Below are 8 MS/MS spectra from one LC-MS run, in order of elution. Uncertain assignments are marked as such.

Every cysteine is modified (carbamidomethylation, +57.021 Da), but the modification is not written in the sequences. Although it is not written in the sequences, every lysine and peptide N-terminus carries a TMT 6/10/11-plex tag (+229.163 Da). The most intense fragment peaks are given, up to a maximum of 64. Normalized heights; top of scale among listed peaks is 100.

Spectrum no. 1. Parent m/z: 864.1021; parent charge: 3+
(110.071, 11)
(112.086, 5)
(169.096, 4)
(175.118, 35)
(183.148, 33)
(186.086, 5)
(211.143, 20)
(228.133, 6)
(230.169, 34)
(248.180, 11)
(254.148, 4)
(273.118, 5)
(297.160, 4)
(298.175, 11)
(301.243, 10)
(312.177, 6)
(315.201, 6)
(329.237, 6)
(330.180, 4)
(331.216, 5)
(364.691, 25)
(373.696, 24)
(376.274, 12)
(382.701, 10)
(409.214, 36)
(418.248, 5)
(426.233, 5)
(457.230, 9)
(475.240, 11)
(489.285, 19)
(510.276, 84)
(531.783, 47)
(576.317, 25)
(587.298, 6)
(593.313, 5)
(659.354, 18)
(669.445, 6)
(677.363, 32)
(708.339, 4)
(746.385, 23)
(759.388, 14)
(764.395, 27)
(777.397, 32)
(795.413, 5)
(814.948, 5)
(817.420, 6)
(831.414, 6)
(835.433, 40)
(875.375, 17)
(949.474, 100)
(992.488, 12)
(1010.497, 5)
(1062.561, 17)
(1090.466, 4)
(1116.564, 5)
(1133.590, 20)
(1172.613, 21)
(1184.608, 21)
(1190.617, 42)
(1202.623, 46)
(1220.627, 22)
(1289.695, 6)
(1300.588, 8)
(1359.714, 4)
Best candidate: TSASTSANLAGVPLSQPST(ph)PTHR picked at isotope +1
P(correct): 98%
Monoisotopic mass: 2588.2798 Da; Protein: EF-hand domain-containing protein (CHLRE_12g505250v5, A8IJV3); Order taken from the database: P13-L14, S15-Q16, P17-T19, P20-T21
Annotated peaks:
110.071: immonium H
112.086: immonium R-NH3
175.118: y1
183.148: int PL-CO
186.086: int AN
211.143: int PL
228.133: int NL
230.169: tag ion
254.148: int GVP
273.118: int SAN
297.160: y5-H3PO4++
298.175: int PLS
312.177: y2
331.216: b1
418.248: b2
426.233: int PLSQ
489.285: b3
510.276: y4
576.317: b4
593.313: y5-H3PO4
659.354: b5-H2O
677.363: b5
746.385: b6-H2O
764.395: b6
777.397: y7-H3PO4
817.420: b7-H2O
835.433: b7
875.375: y7
949.474: b8
992.488: y9-H3PO4
1062.561: b9
1090.466: y9
1116.564: b10-NH3
1133.590: b10
1172.613: b11-H2O
1190.617: b11
1202.623: y11-H3PO4
1289.695: b12
1300.588: y11

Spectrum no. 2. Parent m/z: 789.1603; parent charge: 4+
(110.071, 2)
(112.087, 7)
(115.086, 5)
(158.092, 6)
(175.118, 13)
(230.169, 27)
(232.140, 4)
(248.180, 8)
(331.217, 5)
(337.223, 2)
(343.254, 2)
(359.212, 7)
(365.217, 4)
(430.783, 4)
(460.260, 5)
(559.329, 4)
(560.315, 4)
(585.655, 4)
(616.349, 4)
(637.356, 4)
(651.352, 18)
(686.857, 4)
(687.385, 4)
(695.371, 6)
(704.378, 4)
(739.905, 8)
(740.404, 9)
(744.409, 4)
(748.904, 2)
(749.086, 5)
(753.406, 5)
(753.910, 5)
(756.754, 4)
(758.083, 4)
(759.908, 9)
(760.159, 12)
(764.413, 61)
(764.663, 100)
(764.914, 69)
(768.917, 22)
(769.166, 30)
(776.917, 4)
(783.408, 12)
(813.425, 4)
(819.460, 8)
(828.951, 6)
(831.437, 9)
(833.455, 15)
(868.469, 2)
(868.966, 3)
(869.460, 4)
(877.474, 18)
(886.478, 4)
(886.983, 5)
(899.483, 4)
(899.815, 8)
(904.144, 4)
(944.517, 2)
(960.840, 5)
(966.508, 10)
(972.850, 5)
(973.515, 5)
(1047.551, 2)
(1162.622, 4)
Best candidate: ETVGAGSISGGRPPGLPPAGQRPGS(ph)TNLGR picked at isotope +1
P(correct): 95%
Close rivals: ETVGAGSISGGRPPGLPPAGQRPGST(ph)NLGR picked at isotope +1 - 5%
Monoisotopic mass: 3151.6091 Da; Protein: Uncharacterized protein (CHLRE_03g199871v5, A0A2K3DZJ7); Order taken from the database: S9-R12, P13-G15, P17-R22, P23-S25, T26-L28
Annotated peaks (best match):
112.087: immonium R-NH3
158.092: y1-NH3
175.118: y1
230.169: tag ion
232.140: y2
331.217: a1
359.212: b1
365.217: int PPGL
460.260: b2
559.329: b3
560.315: y5
616.349: b4
651.352: b12++
687.385: b5
695.371: y14-H3PO4++
744.409: b6
758.083: b22+++
764.413: precursor-H3PO4++++
764.663: precursor-H3PO4++++ iso1
764.914: precursor-H3PO4++++ iso2
776.917: b15++
783.408: y8-H3PO4
813.425: b7-H2O
828.951: y17-H3PO4++
831.437: b7
833.455: b16++
877.474: y18-H3PO4++
944.517: b8

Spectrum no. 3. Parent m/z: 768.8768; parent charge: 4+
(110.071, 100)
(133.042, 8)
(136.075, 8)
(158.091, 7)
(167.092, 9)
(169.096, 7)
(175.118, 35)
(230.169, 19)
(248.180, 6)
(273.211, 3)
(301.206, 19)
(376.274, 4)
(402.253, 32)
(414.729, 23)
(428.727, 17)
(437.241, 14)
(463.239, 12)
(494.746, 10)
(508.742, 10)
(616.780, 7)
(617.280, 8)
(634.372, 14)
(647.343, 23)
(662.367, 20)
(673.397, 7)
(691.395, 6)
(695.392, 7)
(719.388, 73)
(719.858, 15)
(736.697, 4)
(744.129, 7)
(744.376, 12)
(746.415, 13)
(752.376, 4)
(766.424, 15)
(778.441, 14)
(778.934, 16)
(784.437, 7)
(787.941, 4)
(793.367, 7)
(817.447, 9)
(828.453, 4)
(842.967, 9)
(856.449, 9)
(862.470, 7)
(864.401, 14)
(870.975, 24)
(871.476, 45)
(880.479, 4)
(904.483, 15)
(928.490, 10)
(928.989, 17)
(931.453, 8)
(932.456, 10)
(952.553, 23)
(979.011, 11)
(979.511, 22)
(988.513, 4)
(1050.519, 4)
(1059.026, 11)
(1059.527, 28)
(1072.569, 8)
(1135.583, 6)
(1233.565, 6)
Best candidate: ATPYGHCTDGQGGYVARPLS(ph)GSAVALR picked at isotope +2
P(correct): 95%
Monoisotopic mass: 3069.4695 Da; Protein: Flagellar associated protein (CHLRE_03g145387v5, A0A2K3DV98); Order taken from the database: P3-Y4, T8-D9, G10-R17, P18-S20, G21-L26
Annotated peaks:
110.071: immonium H
133.042: immonium C(cam)
136.075: immonium Y
158.091: y1-NH3
175.118: y1
230.169: tag ion
273.211: a1
301.206: b1
402.253: b2
428.727: b6++
508.742: b7++
616.780: b9++
617.280: b9++ iso1
634.372: a4
662.367: b4
673.397: y7
691.395: a5
719.388: b5
778.441: y16-H3PO4++
828.453: a6
856.449: b6
870.975: y18-H3PO4++
871.476: y18-H3PO4++ iso1
928.490: y19-H3PO4++
928.989: y19-H3PO4++ iso1
952.553: y10-H3PO4
979.011: y20-H3PO4++
979.511: y20-H3PO4++ iso1
1050.519: y10
1059.026: y21-H3PO4++
1059.527: y21-H3PO4++ iso1

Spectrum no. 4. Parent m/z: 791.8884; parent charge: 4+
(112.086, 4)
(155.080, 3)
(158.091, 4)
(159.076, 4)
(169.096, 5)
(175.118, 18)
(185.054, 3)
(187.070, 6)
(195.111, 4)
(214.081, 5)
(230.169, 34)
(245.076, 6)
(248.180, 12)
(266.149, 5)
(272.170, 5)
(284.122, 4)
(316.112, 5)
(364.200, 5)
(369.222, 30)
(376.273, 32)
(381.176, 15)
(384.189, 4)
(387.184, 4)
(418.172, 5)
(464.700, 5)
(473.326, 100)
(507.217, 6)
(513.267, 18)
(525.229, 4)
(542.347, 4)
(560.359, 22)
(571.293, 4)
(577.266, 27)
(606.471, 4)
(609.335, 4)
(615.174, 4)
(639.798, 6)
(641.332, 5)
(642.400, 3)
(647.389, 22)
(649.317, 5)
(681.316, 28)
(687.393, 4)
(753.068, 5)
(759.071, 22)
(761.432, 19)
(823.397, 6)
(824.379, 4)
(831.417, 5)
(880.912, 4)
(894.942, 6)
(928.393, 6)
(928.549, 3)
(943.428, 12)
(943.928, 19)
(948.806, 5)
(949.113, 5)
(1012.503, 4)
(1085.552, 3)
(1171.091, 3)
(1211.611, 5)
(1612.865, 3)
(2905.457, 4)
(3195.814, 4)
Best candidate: M(ox)MS(ph)PRPPGVTPPAN(deam)GSLADEANSSPK picked at isotope +1
P(correct): 90%
Monoisotopic mass: 3162.5132 Da; Protein: Uncharacterized protein (CHLRE_12g489250v5, A0A2K3D268); Order taken from the database: M1-R5, P6-V9, T10-A21
Annotated peaks:
112.086: immonium R-NH3
155.080: int PG
159.076: int AN(deam)-CO
169.096: int PA
187.070: int AN(deam)
195.111: int PP
230.169: tag ion
245.076: int DE
266.149: int PPA
272.170: y3-NH3++
284.122: int PAN(deam)
316.112: int ADE
376.273: y1
381.176: int PPAN(deam)
387.184: int SLAD
464.700: b5++
473.326: y2
525.229: int PPAN(deam)GS
542.347: y3-H2O
560.359: y3
577.266: b3-H3PO4
639.798: b9++
641.332: b10-H3PO4++
647.389: y4
681.316: b10-H2O++
761.432: y5
831.417: b14-H3PO4++
928.393: b5
943.428: b16-H2O++
943.928: b16-H2O++ iso1
1012.503: y19-H2O++

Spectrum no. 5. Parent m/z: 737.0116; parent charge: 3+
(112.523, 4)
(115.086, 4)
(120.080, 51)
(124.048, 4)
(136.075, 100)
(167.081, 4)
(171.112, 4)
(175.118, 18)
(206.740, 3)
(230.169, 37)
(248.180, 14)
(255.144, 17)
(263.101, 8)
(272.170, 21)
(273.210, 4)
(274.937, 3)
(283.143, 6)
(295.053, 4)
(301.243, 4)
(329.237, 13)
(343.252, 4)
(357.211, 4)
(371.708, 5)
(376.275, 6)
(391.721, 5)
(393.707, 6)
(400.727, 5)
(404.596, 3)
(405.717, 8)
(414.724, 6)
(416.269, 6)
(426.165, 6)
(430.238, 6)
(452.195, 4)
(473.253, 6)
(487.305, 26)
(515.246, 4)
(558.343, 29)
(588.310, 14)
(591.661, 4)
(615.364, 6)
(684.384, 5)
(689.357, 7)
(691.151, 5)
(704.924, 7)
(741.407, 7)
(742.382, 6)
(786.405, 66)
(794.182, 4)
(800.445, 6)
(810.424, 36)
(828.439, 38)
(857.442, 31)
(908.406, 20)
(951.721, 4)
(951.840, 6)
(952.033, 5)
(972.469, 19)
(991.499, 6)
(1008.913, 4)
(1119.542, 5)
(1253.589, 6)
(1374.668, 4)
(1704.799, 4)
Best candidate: VSAAGS(ph)GSYFDAPTSAGTPR picked at isotope +1
P(correct): 95%
Close rivals: VSAAGSGS(ph)YFDAPTSAGTPR picked at isotope +1 - 5%
Monoisotopic mass: 2207.0099 Da; Protein: Uncharacterized protein (CHLRE_06g289600v5, A0A2K3DQB5); Order taken from the database: S6-Y9, S15-A16, G17-T18
Annotated peaks (best match):
120.080: immonium F
136.075: immonium Y
175.118: y1
230.169: tag ion
255.144: y2-NH3
263.101: int FD
272.170: y2
301.243: a1
329.237: b1
393.707: y8++
416.269: b2
426.165: int YFD
430.238: y4
487.305: b3
515.246: int PTSAGT
558.343: b4
588.310: y6
615.364: b5
684.384: b6-H3PO4
689.357: y7
741.407: b7-H3PO4
786.405: y8
828.439: b8-H3PO4
857.442: y9
908.406: b8-H2O
972.469: y10
991.499: b9-H3PO4
1119.542: y11
1253.589: b11-H3PO4

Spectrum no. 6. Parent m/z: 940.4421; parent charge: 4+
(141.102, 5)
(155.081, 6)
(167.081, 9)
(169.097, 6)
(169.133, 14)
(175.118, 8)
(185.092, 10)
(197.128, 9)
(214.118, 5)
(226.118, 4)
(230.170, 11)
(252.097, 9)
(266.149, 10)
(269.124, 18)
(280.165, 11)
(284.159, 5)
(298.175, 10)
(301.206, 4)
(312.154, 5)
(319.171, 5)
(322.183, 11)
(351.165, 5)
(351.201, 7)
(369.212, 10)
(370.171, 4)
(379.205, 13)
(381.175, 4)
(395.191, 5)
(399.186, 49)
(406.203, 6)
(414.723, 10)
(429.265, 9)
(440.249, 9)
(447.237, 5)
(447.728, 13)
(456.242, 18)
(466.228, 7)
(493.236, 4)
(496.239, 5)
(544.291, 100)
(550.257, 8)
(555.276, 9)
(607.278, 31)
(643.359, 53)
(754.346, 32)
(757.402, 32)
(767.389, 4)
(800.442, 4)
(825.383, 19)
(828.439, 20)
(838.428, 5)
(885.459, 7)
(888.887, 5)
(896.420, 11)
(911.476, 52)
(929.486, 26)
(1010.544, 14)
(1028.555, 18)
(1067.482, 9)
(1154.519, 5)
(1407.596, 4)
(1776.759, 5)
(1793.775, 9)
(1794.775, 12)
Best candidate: AGADVNATVPS(ph)VDPVTAAPAGGSSSNSGNAAFGGSSSGR picked at isotope +2
P(correct): 25%
Close rivals: AGADVNATVPSVDPVTAAPAGGSS(ph)SNSGNAAFGGSSSGR picked at isotope +2 - 20%; AGADVNATVPSVDPVTAAPAGGS(ph)SSNSGNAAFGGSSSGR picked at isotope +2 - 20%; AGADVNATVPSVDPVTAAPAGGSSS(ph)NSGNAAFGGSSSGR picked at isotope +2 - 20%
Protein: Uncharacterized protein (CHLRE_04g215250v5, A0A2K3DTS5)
Annotated peaks (best match):
141.102: int AP-CO
169.097: int AP
169.133: int VP-CO
175.118: y1
197.128: int VP
214.118: int VN
226.118: int PAG
230.170: tag ion
280.165: int TVP-H2O
298.175: int TVP
301.206: b1
312.154: int VDP
319.171: y3
369.212: int ATVP
370.171: int PAGGS
406.203: y4
429.265: b3
440.249: int PVTAA
493.236: y5
544.291: b4
550.257: y6
607.278: y7
643.359: b5
754.346: y8
757.402: b6
800.442: a7
825.383: y9
828.439: b7
896.420: y10
911.476: b8-H2O
929.486: b8
1010.544: b9-H2O
1028.555: b9
1067.482: y12
1154.519: y13
1793.775: y21-H2O
1794.775: y21-H2O iso1

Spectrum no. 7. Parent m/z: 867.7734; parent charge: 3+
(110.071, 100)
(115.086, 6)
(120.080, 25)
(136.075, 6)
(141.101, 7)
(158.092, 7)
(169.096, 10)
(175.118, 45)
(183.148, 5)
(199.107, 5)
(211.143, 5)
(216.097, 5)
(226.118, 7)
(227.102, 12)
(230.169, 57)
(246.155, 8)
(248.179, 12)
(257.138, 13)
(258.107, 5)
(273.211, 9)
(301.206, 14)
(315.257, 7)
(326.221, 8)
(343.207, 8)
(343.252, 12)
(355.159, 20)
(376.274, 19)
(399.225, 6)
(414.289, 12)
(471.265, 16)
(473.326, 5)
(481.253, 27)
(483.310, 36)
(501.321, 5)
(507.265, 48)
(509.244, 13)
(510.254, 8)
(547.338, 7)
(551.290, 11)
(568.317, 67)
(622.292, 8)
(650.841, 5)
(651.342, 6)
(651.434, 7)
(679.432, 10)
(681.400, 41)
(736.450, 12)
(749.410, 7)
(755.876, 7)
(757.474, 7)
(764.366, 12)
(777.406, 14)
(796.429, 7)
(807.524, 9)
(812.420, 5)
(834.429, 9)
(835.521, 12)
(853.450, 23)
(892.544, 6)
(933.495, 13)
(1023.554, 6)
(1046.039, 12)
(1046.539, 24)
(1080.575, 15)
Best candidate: LAS(ph)PVGVGAEDSQGGLGDLPPGAAR picked at isotope +1
P(correct): 99%
Monoisotopic mass: 2599.2846 Da; Protein: Uncharacterized protein (CHLRE_01g018750v5, A0A2K3E5X0); Order taken from the database: S3-V5, G8-Q13, G15-L16, P21-A23
Annotated peaks:
158.092: y1-NH3
175.118: y1
226.118: int PGA
230.169: tag ion
246.155: y2
258.107: int GAE
315.257: a1
343.252: b1
399.225: int LGDL
414.289: b2
471.265: y5
483.310: b3-H3PO4
551.290: y6-NH3
568.317: y6
679.432: b5-H3PO4
681.400: y7
736.450: b6-H3PO4
749.410: a5
777.406: b5
796.429: y8
834.429: b6
835.521: b7-H3PO4
853.450: y9
892.544: b8-H3PO4
933.495: b7
1023.554: y11
1080.575: y12

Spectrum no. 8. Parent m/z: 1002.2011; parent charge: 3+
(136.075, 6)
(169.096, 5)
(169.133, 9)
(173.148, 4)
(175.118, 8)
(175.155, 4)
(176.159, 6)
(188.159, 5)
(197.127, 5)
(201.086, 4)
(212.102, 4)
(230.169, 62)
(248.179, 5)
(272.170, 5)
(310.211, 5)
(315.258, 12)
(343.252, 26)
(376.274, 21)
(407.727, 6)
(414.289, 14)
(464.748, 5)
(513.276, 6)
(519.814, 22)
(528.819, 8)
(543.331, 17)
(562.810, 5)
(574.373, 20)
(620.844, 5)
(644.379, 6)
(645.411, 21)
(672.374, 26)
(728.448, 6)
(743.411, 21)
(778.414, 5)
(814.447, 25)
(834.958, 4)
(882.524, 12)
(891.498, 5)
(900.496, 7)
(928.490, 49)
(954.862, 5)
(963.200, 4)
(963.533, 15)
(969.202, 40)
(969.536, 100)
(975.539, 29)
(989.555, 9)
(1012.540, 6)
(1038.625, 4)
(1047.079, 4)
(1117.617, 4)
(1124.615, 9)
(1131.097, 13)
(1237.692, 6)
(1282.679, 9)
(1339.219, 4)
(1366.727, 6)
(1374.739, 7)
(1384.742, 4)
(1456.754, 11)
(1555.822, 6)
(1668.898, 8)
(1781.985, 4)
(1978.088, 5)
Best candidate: LAEEAANPVLLVSESDRPGT(ph)APTK picked at isotope +1
P(correct): 99%
Monoisotopic mass: 3002.5731 Da; Order taken from the database: P8-V9, L11-R17, P18-T20, P22-T23
Annotated peaks:
169.096: int AP
169.133: int PV-CO
197.127: int PV
201.086: int AE
212.102: int NP
230.169: tag ion
310.211: int PVL
315.258: a1
343.252: b1
376.274: y1
414.289: b2
519.814: y8-H3PO4++
543.331: b3
574.373: y3
620.844: y10-H3PO4++
644.379: a4
645.411: y4
672.374: b4
728.448: y5-H3PO4
743.411: b5
778.414: y13-H3PO4++
814.447: b6
834.958: y14-H3PO4++
882.524: y7-H3PO4
891.498: y15-H3PO4++
900.496: a7
928.490: b7
969.202: precursor-H3PO4+++
969.536: precursor-H3PO4+++ iso1
989.555: y17-H3PO4++
1012.540: b17++
1038.625: y8-H3PO4
1117.617: y20-H3PO4++
1124.615: b9
1237.692: b10
1456.754: y12-H3PO4
1555.822: y13-H3PO4
1668.898: y14-H3PO4
1781.985: y15-H3PO4

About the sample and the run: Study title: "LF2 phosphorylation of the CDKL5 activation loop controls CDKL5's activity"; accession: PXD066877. The sample analysed here came from Chlamydomonas reinhardtii. Proteins were cut into peptides with trypsin. Peptide fragmentation: HCD.